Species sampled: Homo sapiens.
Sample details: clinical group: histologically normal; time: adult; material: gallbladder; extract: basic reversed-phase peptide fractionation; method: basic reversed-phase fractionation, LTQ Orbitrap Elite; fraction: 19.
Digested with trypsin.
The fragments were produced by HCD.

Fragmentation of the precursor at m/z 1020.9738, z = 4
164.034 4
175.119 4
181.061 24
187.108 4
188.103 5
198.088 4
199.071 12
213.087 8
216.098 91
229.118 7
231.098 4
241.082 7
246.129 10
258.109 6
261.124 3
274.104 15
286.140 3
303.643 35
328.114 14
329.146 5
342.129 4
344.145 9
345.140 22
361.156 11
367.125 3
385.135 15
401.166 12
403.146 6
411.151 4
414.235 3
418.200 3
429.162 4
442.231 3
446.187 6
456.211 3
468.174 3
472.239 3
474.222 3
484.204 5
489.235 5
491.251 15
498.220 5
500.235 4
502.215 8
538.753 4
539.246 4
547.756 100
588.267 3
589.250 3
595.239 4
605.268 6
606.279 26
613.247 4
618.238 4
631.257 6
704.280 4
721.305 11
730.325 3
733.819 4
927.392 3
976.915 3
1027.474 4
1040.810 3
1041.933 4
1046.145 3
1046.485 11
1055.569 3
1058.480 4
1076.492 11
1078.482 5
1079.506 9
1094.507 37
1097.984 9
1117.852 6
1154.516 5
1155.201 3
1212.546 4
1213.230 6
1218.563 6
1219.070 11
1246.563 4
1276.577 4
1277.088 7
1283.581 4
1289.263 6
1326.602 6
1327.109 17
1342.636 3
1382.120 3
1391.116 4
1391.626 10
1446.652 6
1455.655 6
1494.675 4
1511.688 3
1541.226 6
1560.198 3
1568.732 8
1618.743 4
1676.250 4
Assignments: 175.119 = y1 | 491.251 = y3 | 246.129 = y3²⁺ | 606.279 = y4 | 303.643 = y4²⁺ | 721.305 = y5 | 361.156 = y5²⁺ | 1094.507 = y8 | 547.756 = y8²⁺ | 605.268 = y9²⁺ | 733.819 = y11²⁺ | 927.392 = y14²⁺ | 976.915 = y15²⁺ | 1097.984 = y17²⁺ | 1154.516 = y18²⁺ | 1218.563 = y19²⁺ | 1326.602 = y21²⁺ | 1391.116 = y22²⁺ | 1511.688 = y24²⁺ | 1568.732 = y26²⁺ | 1046.145 = y26³⁺ | 1155.201 = y29³⁺ | 1212.546 = y31³⁺ | 1289.263 = y33³⁺ | 216.098 = b2 | 345.140 = b3 | 446.187 = b4 | 618.238 = b6 | 474.222 = y3-NH3 | 588.267 = y4-H2O | 589.250 = y4-NH3 | 704.280 = y5-NH3 | 1076.492 = y8-H2O | 538.753 = y8-H2O²⁺ | 539.246 = y8-NH3²⁺ | 1382.120 = y22-H2O²⁺ | 1446.652 = y23-NH3²⁺ | 1560.198 = y26-NH3²⁺ | 198.088 = b2-H2O | 199.071 = b2-NH3 | 328.114 = b3-NH3 | 429.162 = b4-NH3 | 1283.581 = b13-NH3 | 188.103 = a2 | 213.087 = int(DP) | 229.118 = int(DL) | 231.098 = int(ET) | 258.109 = int(QE) | 261.124 = int(PY) | 274.104 = int(TGD) | 286.140 = int(GDL) | 329.146 = int(DVGG) | 342.129 = int(EDP) | 344.145 = int(DLD) | 401.166 = int(GDLD) | 403.146 = int(ETGD) | 472.239 = int(LQET) | 489.235 = int(DPYL) | 1046.485 = y26³⁺+i | 1219.070 = y19²⁺+i | 1327.109 = y21²⁺+i | 1391.626 = y22²⁺+i
Leading candidate: SQETGDLDVGGLQETDKIIEVEEEQEDPYLN(deam)DRC(cam)R
Est. probability: 99%
Monoisotopic mass: 4079.8390 Da
Matched intensity: 77%
Backbone bonds with an ion: 20 of 34
Protein match: Fibulin-1 (FBLN1, P23142)
Residues: 147-181
Species: Homo sapiens
Stretches of unproven order: S1-Q2, G5-D6, L7-V9, L12-Q13, T15-D16, I19-E20, Q25-E26, P28-L30, R33-C34